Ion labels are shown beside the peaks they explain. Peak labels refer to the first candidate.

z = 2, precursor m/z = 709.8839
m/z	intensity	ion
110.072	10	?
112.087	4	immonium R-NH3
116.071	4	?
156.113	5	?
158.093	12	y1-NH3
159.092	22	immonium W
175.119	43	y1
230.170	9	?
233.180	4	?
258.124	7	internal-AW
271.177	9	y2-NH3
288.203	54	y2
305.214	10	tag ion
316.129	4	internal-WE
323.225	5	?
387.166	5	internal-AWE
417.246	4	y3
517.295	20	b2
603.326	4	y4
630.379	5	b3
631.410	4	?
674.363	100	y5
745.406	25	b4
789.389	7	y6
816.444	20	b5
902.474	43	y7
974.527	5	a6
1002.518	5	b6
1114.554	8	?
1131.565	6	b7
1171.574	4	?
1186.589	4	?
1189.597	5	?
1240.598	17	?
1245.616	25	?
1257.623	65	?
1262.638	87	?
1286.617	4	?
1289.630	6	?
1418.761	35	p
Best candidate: (tmtpro)-PDIDAWELR, probability 99%
Elemental formula: C58[13C]7H100N14[15N]2O19
Bond coverage: 7 of 8
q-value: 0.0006
Protein's organism: Homo sapiens
Measured neutral mass: 1417.753 Da
Residues the ladder does not order: P1-D2

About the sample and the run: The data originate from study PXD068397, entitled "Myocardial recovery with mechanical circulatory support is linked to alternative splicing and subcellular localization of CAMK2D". The specimen is from Homo sapiens. The protease used was trypsin. Note that the instrument was Q Exactive HF-X. Fragment m/z values are singly charged equivalents where a charge could be assigned, and as recorded otherwise.